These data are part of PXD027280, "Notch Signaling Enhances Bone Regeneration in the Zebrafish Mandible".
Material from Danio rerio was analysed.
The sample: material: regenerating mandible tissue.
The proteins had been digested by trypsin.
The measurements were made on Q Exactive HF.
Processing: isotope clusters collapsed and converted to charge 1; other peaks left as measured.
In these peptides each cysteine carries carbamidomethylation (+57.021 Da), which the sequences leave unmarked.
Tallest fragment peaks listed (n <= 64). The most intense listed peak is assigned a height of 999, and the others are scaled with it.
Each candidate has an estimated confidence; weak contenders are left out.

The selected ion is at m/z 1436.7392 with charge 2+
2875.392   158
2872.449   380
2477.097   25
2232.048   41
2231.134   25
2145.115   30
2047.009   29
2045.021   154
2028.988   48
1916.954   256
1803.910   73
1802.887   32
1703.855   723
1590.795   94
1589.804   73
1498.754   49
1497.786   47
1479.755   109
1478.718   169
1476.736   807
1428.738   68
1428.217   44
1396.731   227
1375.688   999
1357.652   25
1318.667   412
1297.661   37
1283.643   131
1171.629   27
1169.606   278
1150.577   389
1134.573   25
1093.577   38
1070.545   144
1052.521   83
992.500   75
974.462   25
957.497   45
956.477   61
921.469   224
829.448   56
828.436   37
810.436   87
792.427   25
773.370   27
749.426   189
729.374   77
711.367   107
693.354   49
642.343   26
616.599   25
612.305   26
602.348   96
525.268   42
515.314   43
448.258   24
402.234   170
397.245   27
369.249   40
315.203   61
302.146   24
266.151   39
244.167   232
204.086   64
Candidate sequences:
1) VPSISGTSVQNVNITGPAGTAGDFSISAPK - confident
Mods: none
Monoisotopic mass: 2871.4614 Da
Mass error: +0.8 ppm
Explained intensity: 84%
Backbone bonds with an ion: 20 of 29
From protein: AHNAK nucleoprotein (ahnak, F1QZ50)
Taxon: Danio rerio
Neutral mass: 2871.464 Da
Order not fixed by the main ion series: V1-I4, S5-T7, P17-A18, G19-T20, G22-D23, P29-K30
Peak labels: y15 at 1375.688 | y16 at 1476.736 | y18 at 1703.855 | y14 at 1318.667 | y12 at 1150.577 | precursor at 2872.449 | b12 at 1169.606 | y20 at 1916.954 | y2 at 244.167 | b14 at 1396.731 | y9 at 921.469 | y7 at 749.426 | y4 at 402.234 | y21 at 2045.021 | b11 at 1070.545 | b13 at 1283.643 | b15-H2O at 1479.755 | b8-H2O at 711.367 | y6 at 602.348 | y17 iso1 at 1590.795 | b9-H2O at 810.436 | b11-H2O at 1052.521 | b8 at 729.374 | y10 at 992.500 | y17 at 1589.804 | y3 at 315.203 | b15 at 1497.786 | precursor-NH3++ at 1428.217 | y5 at 515.314 | a4 at 369.249 | b3-H2O at 266.151 | b9 at 828.436 | b4 at 397.245 | b7 at 642.343 | y23 at 2231.134 | y15-H2O at 1357.652